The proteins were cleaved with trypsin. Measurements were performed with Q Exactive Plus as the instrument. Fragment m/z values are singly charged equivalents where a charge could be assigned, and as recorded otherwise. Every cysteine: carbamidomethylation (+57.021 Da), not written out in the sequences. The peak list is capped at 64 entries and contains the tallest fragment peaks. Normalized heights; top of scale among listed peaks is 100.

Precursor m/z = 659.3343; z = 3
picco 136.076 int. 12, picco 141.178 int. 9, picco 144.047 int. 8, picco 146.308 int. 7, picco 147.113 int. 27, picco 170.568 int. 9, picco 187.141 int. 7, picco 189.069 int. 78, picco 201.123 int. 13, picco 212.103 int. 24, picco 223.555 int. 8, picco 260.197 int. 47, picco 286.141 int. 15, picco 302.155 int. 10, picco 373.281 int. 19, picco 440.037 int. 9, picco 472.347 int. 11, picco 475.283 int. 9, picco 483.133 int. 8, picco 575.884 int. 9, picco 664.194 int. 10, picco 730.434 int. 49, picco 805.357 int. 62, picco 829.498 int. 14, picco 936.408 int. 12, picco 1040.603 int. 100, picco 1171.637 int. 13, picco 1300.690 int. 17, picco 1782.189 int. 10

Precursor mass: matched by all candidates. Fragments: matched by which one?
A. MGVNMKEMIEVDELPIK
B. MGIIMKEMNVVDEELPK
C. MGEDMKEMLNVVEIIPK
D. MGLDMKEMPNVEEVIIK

(D)
Matched b and y fragment ions: 3 for A, 3 for B, 2 for C and 14 for D.

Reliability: 99%
Annotation: 147.113 y1; 187.141 y3++; 189.069 b2; 212.103 internal-PN; 260.197 y2; 286.141 internal-GLD; 302.155 b3; 373.281 y3; 472.347 y4; 730.434 y6; 805.357 b7; 829.498 y7; 936.408 b8; 1040.603 y9; 1171.637 y10; 1300.690 y11